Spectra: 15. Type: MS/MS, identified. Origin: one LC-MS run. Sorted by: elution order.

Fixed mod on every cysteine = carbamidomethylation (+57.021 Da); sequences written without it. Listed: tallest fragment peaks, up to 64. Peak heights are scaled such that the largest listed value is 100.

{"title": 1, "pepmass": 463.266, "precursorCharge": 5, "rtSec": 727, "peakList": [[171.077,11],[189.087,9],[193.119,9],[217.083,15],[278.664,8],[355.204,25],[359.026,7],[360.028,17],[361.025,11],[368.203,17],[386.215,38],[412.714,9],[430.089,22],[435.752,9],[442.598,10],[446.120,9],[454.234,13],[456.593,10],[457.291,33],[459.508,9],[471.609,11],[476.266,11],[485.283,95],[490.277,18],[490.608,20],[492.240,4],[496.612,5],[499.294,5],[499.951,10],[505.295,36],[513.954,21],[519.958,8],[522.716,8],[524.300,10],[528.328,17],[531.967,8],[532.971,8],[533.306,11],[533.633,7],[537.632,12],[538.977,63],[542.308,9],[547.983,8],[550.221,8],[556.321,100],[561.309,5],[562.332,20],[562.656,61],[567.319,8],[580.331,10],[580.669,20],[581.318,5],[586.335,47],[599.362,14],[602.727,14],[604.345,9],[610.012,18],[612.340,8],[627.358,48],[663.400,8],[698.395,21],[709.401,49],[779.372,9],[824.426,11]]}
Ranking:
#1 RAASVAAATTSPTPRTTRGRRK, 90%
Monoisotopic mass: 2311.2945 Da
Backbone bonds with an ion: 8 of 21
Observed mass: 2311.294 Da
What each peak is: 171.077 TS-H2O internal | 189.087 TS internal | 278.664 b6²⁺ | 368.203 b4-H2O | 386.215 b4 | 442.598 y11³⁺ | 457.291 a5 | 471.609 y12³⁺ | 485.283 b5 | 505.295 y13³⁺ | 528.328 a6 | 538.977 y14³⁺ | 556.321 b6 | 562.656 y15³⁺ | 586.335 y16³⁺ | 599.362 a7 | 610.012 y17³⁺ | 627.358 b7 | 663.400 y11²⁺ | 698.395 b8

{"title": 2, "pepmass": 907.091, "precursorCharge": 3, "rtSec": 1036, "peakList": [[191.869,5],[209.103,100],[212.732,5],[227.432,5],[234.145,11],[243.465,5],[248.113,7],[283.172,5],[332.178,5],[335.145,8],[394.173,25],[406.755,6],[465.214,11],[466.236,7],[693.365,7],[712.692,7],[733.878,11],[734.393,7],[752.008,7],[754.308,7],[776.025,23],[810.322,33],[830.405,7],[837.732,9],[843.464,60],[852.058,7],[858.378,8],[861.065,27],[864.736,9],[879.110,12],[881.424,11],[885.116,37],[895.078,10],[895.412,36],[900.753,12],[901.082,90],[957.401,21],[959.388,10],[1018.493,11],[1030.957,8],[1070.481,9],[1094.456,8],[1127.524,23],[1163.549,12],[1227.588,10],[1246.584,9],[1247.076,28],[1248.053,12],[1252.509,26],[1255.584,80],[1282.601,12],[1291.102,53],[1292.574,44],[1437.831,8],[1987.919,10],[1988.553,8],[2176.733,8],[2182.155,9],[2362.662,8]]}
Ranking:
#1 HAGSLINHRQSHQTGHFGCQACSK picked at isotope +1, 90%
Monoisotopic mass: 2717.2412 Da
Backbone bonds with an ion: 12 of 23
Observed mass: 2718.251 Da (M+1 peak)
What each peak is: 209.103 b2 | 234.145 y2 | 248.113 b3-H2O | 335.145 b4-H2O | 394.173 y3 | 465.214 y4 | 466.236 b5 | 693.365 b7 | 733.878 b13²⁺ | 810.322 y7 | 861.065 y23³⁺ | 881.424 b16²⁺ | 900.753 prec-H2O³⁺ | 901.082 prec-NH3³⁺ | 957.401 y8 | 1070.481 y18²⁺ | 1094.456 y9 | 1127.524 b20²⁺ | 1246.584 y22-H2O²⁺ | 1247.076 y22-NH3²⁺ | 1252.509 y11 | 1255.584 y22²⁺ | 1282.601 y23-NH3²⁺ | 1291.102 y23²⁺

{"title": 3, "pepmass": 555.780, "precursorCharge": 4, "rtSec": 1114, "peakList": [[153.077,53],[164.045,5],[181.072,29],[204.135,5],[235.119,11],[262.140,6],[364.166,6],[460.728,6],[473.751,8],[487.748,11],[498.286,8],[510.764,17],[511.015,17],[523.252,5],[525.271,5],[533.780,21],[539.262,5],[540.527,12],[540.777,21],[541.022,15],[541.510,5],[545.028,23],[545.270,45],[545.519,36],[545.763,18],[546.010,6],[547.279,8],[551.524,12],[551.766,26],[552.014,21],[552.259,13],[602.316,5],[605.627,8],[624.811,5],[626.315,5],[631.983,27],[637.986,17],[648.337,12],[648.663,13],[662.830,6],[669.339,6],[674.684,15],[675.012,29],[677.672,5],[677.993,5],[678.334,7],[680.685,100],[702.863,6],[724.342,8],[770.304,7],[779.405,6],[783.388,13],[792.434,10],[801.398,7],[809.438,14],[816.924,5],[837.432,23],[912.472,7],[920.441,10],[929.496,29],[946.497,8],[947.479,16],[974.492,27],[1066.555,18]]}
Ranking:
#1 [+43.0058]-HPGGRGNAGGLHHHRINFDK, 90%
Monoisotopic mass: 2219.0957 Da
Backbone bonds with an ion: 8 of 19
Observed mass: 2219.091 Da
What each peak is: 153.077 a1 | 181.072 b1 | 262.140 y2 | 510.764 y19⁴⁺ | 511.015 y19⁴⁺ 13C | 523.252 y4 | 525.271 y8-NH3²⁺ | 533.780 y8²⁺ | 551.524 prec-NH3⁴⁺ | 602.316 y9²⁺ | 648.337 y18³⁺ | 680.685 y19³⁺ | 792.434 y6 | 912.472 y7-NH3 | 929.496 y7 | 1066.555 y8

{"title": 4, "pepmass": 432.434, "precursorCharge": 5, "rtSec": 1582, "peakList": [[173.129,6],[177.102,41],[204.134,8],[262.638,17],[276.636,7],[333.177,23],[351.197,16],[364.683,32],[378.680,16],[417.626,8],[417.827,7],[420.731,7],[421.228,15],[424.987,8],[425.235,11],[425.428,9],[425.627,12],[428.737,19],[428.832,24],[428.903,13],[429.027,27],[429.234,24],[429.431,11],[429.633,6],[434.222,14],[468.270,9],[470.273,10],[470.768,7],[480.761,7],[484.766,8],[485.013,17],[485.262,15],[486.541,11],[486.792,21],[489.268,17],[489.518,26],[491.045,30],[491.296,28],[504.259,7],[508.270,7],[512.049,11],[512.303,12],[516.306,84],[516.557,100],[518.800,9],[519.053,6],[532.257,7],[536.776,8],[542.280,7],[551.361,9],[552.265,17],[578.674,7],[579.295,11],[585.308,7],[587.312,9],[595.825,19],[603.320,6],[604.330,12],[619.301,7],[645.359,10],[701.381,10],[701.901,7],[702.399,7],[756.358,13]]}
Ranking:
#1 GFGRNSHLVNHLRVHTGEK, 90%
Monoisotopic mass: 2157.1304 Da
Backbone bonds with an ion: 8 of 18
Observed mass: 2157.134 Da
What each peak is: 177.102 a2 | 333.177 y3 | 378.680 b7²⁺ | 428.832 prec-H2O⁵⁺ | 429.027 prec-NH3⁵⁺ | 434.222 y4 | 468.270 y12³⁺ | 470.273 y8²⁺ | 532.257 b5 | 587.312 y10-NH3²⁺ | 595.825 y10²⁺ | 619.301 b6 | 645.359 y11²⁺ | 701.901 y12²⁺ | 702.399 y12²⁺ 13C | 756.358 b7

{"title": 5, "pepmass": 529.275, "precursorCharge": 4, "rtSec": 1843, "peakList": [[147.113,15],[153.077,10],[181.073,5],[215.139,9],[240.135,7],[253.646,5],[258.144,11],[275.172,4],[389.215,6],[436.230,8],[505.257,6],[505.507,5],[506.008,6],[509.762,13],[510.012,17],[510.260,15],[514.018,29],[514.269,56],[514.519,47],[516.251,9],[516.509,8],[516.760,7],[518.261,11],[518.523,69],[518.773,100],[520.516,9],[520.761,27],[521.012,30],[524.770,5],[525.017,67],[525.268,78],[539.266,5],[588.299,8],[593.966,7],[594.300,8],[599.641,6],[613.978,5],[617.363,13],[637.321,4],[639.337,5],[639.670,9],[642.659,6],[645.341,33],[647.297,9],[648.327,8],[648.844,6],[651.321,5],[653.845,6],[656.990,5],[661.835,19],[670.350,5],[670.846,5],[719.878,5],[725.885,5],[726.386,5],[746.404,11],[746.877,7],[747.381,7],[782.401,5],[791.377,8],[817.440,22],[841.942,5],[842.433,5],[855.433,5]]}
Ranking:
#1 [+43.0058]-HTRLAGEERVFKEENQK, 99%
Monoisotopic mass: 2113.0665 Da
Backbone bonds with an ion: 10 of 16
Observed mass: 2113.071 Da
What each peak is: 147.113 y1 | 153.077 a1 | 181.073 b1 | 258.144 y2-NH3 | 275.172 y2 | 389.215 y3 | 436.230 y10³⁺ | 518.261 y4 | 524.770 prec-H2O⁴⁺ | 525.017 prec-NH3⁴⁺ | 525.268 prec-NH3⁴⁺ 13C | 588.299 b10-NH3²⁺ | 613.978 b15³⁺ | 645.341 y16³⁺ | 647.297 y5 | 653.845 y10²⁺ | 661.835 b11-NH3²⁺ | 670.350 b11²⁺ | 670.846 b11²⁺ 13C | 725.885 b12-NH3²⁺ | 726.386 b12-NH3²⁺ 13C | 746.877 y12²⁺ | 747.381 y12²⁺ 13C | 782.401 y13²⁺ | 791.377 b7-NH3

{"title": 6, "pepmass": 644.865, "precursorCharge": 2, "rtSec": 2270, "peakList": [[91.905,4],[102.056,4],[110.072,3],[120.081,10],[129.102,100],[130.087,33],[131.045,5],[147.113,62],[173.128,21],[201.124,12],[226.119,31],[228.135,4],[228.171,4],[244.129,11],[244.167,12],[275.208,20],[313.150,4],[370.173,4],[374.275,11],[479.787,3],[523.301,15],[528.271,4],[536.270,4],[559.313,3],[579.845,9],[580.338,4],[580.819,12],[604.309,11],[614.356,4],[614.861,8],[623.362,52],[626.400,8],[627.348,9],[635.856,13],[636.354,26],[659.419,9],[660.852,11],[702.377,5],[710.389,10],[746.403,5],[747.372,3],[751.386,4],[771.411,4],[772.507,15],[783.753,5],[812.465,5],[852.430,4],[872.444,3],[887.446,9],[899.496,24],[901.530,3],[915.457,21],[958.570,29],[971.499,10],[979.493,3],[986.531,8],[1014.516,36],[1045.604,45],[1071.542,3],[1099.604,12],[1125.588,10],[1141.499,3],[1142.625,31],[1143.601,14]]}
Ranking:
#1 [+43.0058]-SLSGELREVKK, 99%
Monoisotopic mass: 1287.7147 Da
Backbone bonds with an ion: 8 of 10
Observed mass: 1287.715 Da
What each peak is: 102.056 imm E | 129.102 y1-H2O | 130.087 y1-NH3 | 131.045 b1 | 147.113 y1 | 173.128 LS-CO internal | 201.124 LS internal | 226.119 b2-H2O | 228.171 VK internal | 244.129 b2 | 275.208 y2 | 313.150 b3-H2O | 370.173 b4-H2O | 374.275 y3 | 479.787 y8²⁺ | 523.301 y9²⁺ | 579.845 y10²⁺ | 635.856 prec-H2O²⁺ | 636.354 prec-NH3²⁺ | 659.419 y5 | 772.507 y6 | 915.457 b8 | 958.570 y8 | 986.531 a9 | 1014.516 b9 | 1045.604 y9 | 1125.588 b10-NH3 | 1142.625 b10

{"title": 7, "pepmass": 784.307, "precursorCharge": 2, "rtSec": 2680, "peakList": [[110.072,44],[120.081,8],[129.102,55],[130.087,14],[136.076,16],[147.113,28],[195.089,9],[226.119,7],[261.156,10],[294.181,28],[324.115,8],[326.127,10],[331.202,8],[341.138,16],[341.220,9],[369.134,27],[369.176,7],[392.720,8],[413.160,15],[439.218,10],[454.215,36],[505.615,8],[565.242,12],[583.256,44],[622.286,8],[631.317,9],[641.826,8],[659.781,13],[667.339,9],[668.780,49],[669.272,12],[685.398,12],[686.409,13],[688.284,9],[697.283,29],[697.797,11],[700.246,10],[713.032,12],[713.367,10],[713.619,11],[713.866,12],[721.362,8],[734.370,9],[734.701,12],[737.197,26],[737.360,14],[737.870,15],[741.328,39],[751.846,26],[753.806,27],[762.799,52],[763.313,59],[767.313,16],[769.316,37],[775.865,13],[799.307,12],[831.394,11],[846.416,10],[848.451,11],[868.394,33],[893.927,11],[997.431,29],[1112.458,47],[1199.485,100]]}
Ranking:
#1 [+43.0058]-MGHSDEVADECFK, 90%
Monoisotopic mass: 1566.6079 Da
Backbone bonds with an ion: 11 of 12
Observed mass: 1566.599 Da
What each peak is: 110.072 imm H | 120.081 imm F | 129.102 y1-H2O | 130.087 y1-NH3 | 147.113 y1 | 195.089 GH internal | 294.181 y2 | 341.138 a3 | 369.134 b3 | 454.215 y3 | 565.242 y4-H2O | 583.256 y4 | 659.781 y11-H2O²⁺ | 668.780 y11²⁺ | 688.284 y12-H2O²⁺ | 697.283 y12²⁺ | 700.246 b6 | 769.316 y6 | 799.307 b7 | 868.394 y7 | 997.431 y8 | 1112.458 y9 | 1199.485 y10

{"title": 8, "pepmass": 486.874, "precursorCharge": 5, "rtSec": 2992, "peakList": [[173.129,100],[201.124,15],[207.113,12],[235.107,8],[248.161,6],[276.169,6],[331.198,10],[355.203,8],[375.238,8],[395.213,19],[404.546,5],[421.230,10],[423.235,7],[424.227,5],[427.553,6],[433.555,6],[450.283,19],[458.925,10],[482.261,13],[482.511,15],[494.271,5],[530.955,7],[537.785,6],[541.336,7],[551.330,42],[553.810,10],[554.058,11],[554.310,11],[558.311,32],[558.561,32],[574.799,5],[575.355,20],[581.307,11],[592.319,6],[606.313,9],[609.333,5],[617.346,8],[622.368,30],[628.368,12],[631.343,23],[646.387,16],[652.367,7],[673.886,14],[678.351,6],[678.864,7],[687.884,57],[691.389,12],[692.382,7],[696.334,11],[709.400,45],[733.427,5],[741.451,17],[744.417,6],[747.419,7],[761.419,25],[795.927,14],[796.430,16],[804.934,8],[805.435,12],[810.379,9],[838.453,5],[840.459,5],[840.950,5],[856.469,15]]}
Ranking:
#1 SIASHVRPDRQTLLFSATFRK, 90%
Monoisotopic mass: 2429.3292 Da
Backbone bonds with an ion: 8 of 20
Observed mass: 2429.334 Da
What each peak is: 173.129 a2 | 201.124 b2 | 276.169 y4²⁺ | 355.203 y6²⁺ | 450.283 y3 | 551.330 y4 | 622.368 y5 | 691.389 y17³⁺ | 709.400 y6 | 838.453 y7-H2O | 840.459 y14²⁺ | 856.469 y7

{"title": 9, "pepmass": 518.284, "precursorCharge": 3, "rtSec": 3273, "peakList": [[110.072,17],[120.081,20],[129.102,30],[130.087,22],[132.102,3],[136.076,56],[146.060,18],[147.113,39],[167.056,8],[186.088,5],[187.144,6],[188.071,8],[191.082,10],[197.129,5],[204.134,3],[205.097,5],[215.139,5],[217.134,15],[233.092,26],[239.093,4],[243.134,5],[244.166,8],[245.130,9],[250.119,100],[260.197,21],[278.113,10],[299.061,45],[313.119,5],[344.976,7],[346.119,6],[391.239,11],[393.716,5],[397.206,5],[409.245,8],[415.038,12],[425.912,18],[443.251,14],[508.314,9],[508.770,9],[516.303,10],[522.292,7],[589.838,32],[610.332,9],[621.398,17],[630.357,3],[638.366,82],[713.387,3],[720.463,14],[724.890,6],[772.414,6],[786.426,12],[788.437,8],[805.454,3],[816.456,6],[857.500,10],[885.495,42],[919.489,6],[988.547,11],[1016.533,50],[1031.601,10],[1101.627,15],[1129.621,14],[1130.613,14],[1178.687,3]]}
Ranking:
#1 NYPFVNRTAVMIK, 99%
Monoisotopic mass: 1551.8232 Da
Backbone bonds with an ion: 6 of 12
Observed mass: 1551.830 Da
What each peak is: 120.081 imm F | 129.102 y1-H2O | 130.087 y1-NH3 | 136.076 imm Y | 147.113 y1 | 217.134 PF-CO internal | 245.130 PF internal | 250.119 a2 | 260.197 y2 | 278.113 b2 | 391.239 y3 | 425.912 y11³⁺ | 516.303 y9²⁺ | 589.838 y10²⁺ | 638.366 y11²⁺ | 1031.601 y9

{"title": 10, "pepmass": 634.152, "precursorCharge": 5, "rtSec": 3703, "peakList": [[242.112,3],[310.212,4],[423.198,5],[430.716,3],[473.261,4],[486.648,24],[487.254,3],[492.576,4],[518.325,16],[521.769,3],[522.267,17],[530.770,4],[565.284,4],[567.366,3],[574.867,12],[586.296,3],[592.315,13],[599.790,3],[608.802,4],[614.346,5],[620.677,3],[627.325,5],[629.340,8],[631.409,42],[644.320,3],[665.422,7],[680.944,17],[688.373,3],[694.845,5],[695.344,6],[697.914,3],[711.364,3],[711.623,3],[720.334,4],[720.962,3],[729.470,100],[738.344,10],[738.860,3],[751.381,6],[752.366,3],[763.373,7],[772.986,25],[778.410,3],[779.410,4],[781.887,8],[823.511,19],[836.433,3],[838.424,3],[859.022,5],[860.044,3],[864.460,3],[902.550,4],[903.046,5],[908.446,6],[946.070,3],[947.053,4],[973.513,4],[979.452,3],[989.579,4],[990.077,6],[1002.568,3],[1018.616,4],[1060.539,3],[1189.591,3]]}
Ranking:
#1 DTPTSHVPSGPLSSSATSPVLLPALPRRTPK, 90%
Monoisotopic mass: 3165.7146 Da
Backbone bonds with an ion: 13 of 30
Observed mass: 3165.724 Da
What each peak is: 242.112 PSG internal | 310.212 PVL internal | 423.198 PTSH internal | 486.648 y13³⁺ | 518.325 y9²⁺ | 522.267 PTSHV internal | 574.867 y10²⁺ | 586.296 b12-H2O²⁺ | 631.409 y11²⁺ | 680.944 y12²⁺ | 720.334 b7-H2O | 720.962 y13-NH3²⁺ | 729.470 y13²⁺ | 738.344 b7 | 752.366 b16-H2O²⁺ | 772.986 y14²⁺ | 823.511 y15²⁺ | 859.022 y16²⁺ | 902.550 y17²⁺ | 903.046 y17²⁺ 13C | 946.070 y18²⁺ | 979.452 b10 | 989.579 y19²⁺ | 990.077 y19²⁺ 13C | 1018.616 y9-NH3 | 1189.591 b12

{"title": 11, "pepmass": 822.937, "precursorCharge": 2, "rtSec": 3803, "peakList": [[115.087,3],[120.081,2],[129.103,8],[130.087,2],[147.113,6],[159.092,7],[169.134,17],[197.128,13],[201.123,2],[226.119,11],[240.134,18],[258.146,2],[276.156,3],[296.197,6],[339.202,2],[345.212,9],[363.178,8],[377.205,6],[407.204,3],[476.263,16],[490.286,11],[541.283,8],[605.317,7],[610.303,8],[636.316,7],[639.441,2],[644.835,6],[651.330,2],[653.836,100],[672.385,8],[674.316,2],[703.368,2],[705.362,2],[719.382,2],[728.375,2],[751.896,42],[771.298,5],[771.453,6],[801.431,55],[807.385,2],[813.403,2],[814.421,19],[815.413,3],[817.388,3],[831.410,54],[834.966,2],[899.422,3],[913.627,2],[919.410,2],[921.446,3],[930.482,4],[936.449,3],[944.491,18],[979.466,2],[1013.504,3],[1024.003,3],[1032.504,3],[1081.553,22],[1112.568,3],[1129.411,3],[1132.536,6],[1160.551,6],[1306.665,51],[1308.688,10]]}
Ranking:
#1 [+43.0058]-VPVPQHLPEDLTEK, 99%
Monoisotopic mass: 1643.8519 Da
Backbone bonds with an ion: 11 of 13
Observed mass: 1643.859 Da
What each peak is: 115.087 a1 | 129.103 y1-H2O | 130.087 y1-NH3 | 147.113 y1 | 169.134 PV-CO internal | 197.128 PV internal | 226.119 PQ internal | 240.134 b2 | 258.146 y2-H2O | 276.156 y2 | 339.202 b3 | 363.178 PQH internal | 377.205 y3 | 407.204 y7-H2O²⁺ | 476.263 PQHL internal | 490.286 y4 | 541.283 y9²⁺ | 605.317 y5 | 644.835 y11-H2O²⁺ | 653.836 y11²⁺ | 672.385 PVPQHL internal | 703.368 y12²⁺ | 751.896 y13²⁺ | 813.403 y7-H2O | 814.421 prec-NH3²⁺ | 831.410 y7 | 944.491 y8 | 1081.553 y9 | 1306.665 y11

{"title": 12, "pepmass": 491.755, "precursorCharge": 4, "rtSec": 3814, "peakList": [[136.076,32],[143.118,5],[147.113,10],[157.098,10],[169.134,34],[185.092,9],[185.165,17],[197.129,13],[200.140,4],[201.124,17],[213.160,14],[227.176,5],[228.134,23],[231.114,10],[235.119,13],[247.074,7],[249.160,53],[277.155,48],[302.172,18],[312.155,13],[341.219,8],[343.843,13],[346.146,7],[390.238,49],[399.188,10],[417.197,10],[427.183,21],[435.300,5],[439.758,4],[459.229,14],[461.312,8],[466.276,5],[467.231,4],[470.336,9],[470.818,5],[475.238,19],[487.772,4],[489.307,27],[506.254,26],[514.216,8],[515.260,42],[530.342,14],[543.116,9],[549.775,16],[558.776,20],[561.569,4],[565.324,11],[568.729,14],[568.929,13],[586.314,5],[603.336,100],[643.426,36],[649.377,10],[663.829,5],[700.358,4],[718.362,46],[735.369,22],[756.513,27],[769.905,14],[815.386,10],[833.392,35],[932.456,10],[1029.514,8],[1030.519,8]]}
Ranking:
#1 YILVMDISPVDN[+0.9840]HRYK, 99%
Monoisotopic mass: 1962.9873 Da
Backbone bonds with an ion: 12 of 15
Observed mass: 1962.991 Da
What each peak is: 136.076 imm Y | 147.113 y1 | 157.098 SP-CO internal | 169.134 PV-CO internal | 185.092 SP internal | 185.165 LV-CO internal | 197.129 PV internal | 201.124 IS internal | 213.160 LV internal | 227.176 IL internal | 247.074 MD internal | 249.160 a2 | 277.155 b2 | 302.172 y4²⁺ | 312.155 PVD internal | 343.843 y8³⁺ | 346.146 VMD internal | 390.238 b3 | 399.188 SPVD internal | 417.197 y6²⁺ | 427.183 PVDN[+0.9840] internal | 459.229 LVMD internal | 461.312 a4 | 466.276 y3 | 489.307 b4 | 506.254 y8-H2O²⁺ | 515.260 y8²⁺ | 549.775 y9-H2O²⁺ | 558.776 y9²⁺ | 586.314 y4-NH3 | 603.336 y4 | 663.829 y11-H2O²⁺ | 718.362 y5 | 735.369 b6 | 815.386 y6-H2O | 833.392 y6 | 932.456 y7 | 1029.514 y8 | 1030.519 y8 13C

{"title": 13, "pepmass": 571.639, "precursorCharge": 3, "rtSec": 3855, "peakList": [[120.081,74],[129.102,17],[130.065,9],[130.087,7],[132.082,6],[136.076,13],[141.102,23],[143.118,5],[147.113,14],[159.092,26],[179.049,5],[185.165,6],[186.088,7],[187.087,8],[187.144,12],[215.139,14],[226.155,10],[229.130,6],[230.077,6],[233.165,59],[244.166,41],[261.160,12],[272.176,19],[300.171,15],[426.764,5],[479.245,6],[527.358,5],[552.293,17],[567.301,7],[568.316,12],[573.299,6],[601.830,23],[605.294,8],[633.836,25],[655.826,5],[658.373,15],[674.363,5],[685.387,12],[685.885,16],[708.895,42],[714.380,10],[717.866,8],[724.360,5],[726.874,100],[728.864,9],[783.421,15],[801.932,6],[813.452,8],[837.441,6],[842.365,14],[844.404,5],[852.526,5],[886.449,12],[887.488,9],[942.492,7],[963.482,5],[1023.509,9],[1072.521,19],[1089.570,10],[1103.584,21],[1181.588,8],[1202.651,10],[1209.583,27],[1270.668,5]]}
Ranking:
#1 FLWMVRIAEGEHPK, 90%
Monoisotopic mass: 1711.8868 Da
Backbone bonds with an ion: 6 of 13
Observed mass: 1711.895 Da
What each peak is: 120.081 imm F | 129.102 y1-H2O | 130.087 y1-NH3 | 147.113 y1 | 159.092 imm W | 226.155 y2-H2O | 233.165 a2 | 244.166 y2 | 261.160 b2 | 272.176 LW-CO internal | 300.171 LW internal | 568.316 y10²⁺ | 573.299 WMVR internal | 633.836 y11²⁺ | 717.866 y12-H2O²⁺ | 726.874 y12²⁺ | 783.421 y13²⁺

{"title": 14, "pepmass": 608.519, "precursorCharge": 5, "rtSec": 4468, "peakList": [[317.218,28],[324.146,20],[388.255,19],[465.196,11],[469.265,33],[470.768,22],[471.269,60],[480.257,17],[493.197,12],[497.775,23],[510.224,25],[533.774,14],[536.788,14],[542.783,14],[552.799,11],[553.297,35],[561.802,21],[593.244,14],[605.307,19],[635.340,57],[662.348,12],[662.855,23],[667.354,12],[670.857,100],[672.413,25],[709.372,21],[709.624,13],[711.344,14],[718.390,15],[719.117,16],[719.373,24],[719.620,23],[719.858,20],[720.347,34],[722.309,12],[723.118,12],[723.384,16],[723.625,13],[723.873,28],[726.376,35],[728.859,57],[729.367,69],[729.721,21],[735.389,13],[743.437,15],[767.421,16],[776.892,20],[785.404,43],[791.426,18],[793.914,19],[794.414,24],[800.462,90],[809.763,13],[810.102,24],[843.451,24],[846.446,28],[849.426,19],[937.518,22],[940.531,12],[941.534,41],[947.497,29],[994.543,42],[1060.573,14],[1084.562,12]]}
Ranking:
#1 WWHTGALYRIGDLQAFQGHGAGNLAGLK picked at isotope +1, 90%
Monoisotopic mass: 3036.5471 Da
Backbone bonds with an ion: 13 of 27
Observed mass: 3037.559 Da (M+1 peak)
What each peak is: 317.218 y3 | 324.146 WH internal | 388.255 y4 | 469.265 y10²⁺ | 497.775 y11²⁺ | 510.224 b3 | 553.297 y12-NH3²⁺ | 561.802 y12²⁺ | 635.340 y13²⁺ | 670.857 y14²⁺ | 719.858 b12-H2O²⁺ | 720.347 b12-NH3²⁺ | 726.376 y15-NH3²⁺ | 728.859 b12²⁺ | 729.367 b12²⁺ 13C | 743.437 y8 | 776.892 b13-NH3²⁺ | 785.404 b13²⁺ | 791.426 y16²⁺ | 800.462 y9 | 809.763 y24³⁺ | 810.102 y24³⁺ 13C | 843.451 y25³⁺ | 849.426 b14²⁺ | 937.518 y10 | 994.543 y11 | 1084.562 y21-H2O²⁺

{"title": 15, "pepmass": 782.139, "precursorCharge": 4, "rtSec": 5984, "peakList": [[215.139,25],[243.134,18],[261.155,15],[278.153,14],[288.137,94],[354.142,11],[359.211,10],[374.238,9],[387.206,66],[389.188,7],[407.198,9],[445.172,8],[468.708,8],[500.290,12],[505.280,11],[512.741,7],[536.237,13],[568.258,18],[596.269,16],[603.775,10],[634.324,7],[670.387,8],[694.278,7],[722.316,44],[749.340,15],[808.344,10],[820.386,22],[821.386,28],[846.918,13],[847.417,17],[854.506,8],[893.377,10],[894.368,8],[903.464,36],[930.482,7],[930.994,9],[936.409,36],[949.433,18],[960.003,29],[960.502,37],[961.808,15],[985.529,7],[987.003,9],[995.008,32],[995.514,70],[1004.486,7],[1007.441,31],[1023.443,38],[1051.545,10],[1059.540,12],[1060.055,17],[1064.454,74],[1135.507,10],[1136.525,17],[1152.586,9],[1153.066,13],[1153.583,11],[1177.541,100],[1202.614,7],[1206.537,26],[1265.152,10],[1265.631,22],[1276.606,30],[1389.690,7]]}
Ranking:
#1 LESEHPDQAQAILSRLAEISDVWEEMK picked at isotope +1, 90%
Monoisotopic mass: 3123.5183 Da
Backbone bonds with an ion: 18 of 26
Observed mass: 3124.527 Da (M+1 peak)
What each peak is: 215.139 a2 | 243.134 b2 | 278.153 y2 | 354.142 SEH internal | 389.188 y3-H2O | 407.198 y3 | 445.172 WEE internal | 468.708 b8²⁺ | 536.237 y4 | 568.258 b10²⁺ | 596.269 b5 | 603.775 b11²⁺ | 722.316 y5 | 808.344 b7 | 821.386 y6 | 846.918 y14²⁺ | 847.417 y14²⁺ 13C | 903.464 y15²⁺ | 930.482 b17²⁺ | 936.409 b8 | 960.003 y16²⁺ | 960.502 y16²⁺ 13C | 987.003 y17-NH3²⁺ | 995.008 b18²⁺ | 995.514 y17²⁺ | 1004.486 y26³⁺ | 1007.441 b9 | 1023.443 y8 | 1051.545 b19²⁺ | 1059.540 y18²⁺ | 1135.507 b10 | 1136.525 y9 | 1152.586 b21²⁺ | 1206.537 b11 | 1265.152 y22²⁺ | 1389.690 y24-NH3²⁺

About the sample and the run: The sample analysed here came from Homo sapiens. Recorded for this sample: strain: U2OS; treatment: untreated; time: 0 h; extract: His10-SUMO-2 conjugate purification (denaturing). enzyme=trypsin. MS2 fragmentation method: HCD.